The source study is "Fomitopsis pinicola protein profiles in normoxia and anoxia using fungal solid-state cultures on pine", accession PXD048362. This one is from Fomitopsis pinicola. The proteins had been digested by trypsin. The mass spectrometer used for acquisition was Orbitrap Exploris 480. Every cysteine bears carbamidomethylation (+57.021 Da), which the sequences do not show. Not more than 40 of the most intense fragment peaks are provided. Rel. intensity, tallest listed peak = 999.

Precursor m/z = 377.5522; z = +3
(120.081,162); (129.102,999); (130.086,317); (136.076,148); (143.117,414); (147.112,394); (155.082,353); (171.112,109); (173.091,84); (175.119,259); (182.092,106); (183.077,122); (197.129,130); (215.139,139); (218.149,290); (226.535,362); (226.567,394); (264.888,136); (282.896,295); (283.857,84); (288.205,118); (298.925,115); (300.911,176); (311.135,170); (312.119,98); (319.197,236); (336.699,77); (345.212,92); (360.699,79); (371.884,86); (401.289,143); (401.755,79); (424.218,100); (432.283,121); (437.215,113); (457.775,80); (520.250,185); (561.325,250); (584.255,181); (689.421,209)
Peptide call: QAEIKELTAK, 0.99
Modified residues: none | Calculated mass: 1129.6343 Da | Bond coverage: 7 of 9 | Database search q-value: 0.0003 | Order not fixed by the main ion series: Q1-E3
Annotation: 129.10 is y1-H2O, 147.11 is y1, 130.09 is y1-NH3, 218.15 is y2, 561.33 is y5, 319.20 is y3, 689.42 is y6, 311.14 is b3-H2O, 183.08 is b2-NH3, 432.28 is y4, 182.09 is b2-H2O, 424.22 is b4-H2O, 312.12 is b3-NH3, 345.21 is y6^2+, 401.76 is y7^2+, 336.70 is y6-NH3^2+